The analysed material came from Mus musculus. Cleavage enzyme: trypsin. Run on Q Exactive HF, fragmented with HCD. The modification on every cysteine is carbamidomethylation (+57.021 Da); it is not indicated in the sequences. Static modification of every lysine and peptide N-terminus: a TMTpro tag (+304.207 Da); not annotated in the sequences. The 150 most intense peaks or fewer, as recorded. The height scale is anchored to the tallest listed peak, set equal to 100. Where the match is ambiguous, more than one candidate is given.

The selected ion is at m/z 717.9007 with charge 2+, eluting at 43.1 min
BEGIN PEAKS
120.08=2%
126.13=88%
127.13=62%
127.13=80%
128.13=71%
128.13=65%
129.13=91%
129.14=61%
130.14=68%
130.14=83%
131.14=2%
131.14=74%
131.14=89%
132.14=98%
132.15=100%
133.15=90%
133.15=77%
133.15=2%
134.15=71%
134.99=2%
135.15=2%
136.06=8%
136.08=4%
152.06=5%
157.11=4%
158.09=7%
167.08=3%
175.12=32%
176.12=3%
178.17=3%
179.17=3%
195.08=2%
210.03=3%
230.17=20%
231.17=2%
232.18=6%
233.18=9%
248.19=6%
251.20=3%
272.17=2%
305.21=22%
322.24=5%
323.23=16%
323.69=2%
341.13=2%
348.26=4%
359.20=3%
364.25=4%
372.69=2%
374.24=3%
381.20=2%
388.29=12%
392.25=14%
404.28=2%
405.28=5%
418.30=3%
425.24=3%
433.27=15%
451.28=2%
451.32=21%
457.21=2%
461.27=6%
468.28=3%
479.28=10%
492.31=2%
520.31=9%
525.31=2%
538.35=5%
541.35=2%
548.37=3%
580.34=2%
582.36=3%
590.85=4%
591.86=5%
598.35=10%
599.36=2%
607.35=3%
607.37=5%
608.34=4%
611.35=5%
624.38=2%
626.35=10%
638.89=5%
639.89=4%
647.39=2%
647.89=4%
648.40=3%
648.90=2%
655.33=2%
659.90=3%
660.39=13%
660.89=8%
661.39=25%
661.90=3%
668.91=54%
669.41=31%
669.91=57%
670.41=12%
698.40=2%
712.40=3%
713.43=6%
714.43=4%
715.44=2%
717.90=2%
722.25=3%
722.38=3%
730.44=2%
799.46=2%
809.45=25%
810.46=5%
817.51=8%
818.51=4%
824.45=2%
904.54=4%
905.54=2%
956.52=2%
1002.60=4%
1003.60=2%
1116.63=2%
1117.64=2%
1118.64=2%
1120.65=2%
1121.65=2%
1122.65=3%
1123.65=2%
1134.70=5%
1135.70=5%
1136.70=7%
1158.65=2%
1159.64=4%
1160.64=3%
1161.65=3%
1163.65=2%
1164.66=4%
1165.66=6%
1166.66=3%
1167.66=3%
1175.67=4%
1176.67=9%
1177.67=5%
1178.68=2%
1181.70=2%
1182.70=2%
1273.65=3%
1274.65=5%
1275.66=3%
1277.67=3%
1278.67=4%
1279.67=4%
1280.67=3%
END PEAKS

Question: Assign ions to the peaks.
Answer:
451.32  y1
611.35  y2
712.40  y3
809.45  y4
956.52  y5
392.25  b1
479.28  b2
626.35  b3
824.45  b5
461.27  b2-H2O
608.34  b3-H2O
364.25  a1
451.28  a2
598.35  a3
717.90  precursor(2+)
120.08  Imm-F
305.21  cleaved tag
126.13  tag reporter
127.13  tag reporter
127.13  tag reporter
128.13  tag reporter
128.13  tag reporter
129.13  tag reporter
129.14  tag reporter
130.14  tag reporter
130.14  tag reporter
131.14  tag reporter
131.14  tag reporter
131.14  tag reporter
132.14  tag reporter
132.15  tag reporter
133.15  tag reporter
133.15  tag reporter
133.15  tag reporter
134.15  tag reporter
135.15  tag reporter
599.36  a3 iso1
810.46  y4 iso1

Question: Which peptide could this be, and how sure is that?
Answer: SSFPTCK
Match probability: 99%

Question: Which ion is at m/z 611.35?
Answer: m/z 611.35 is due to y2, that is, the last 2 residues (CK), charge 1+.

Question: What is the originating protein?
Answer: Lymphoid enhancer-binding factor 1 (Lef1, Q8BGZ9), residues 363 to 369.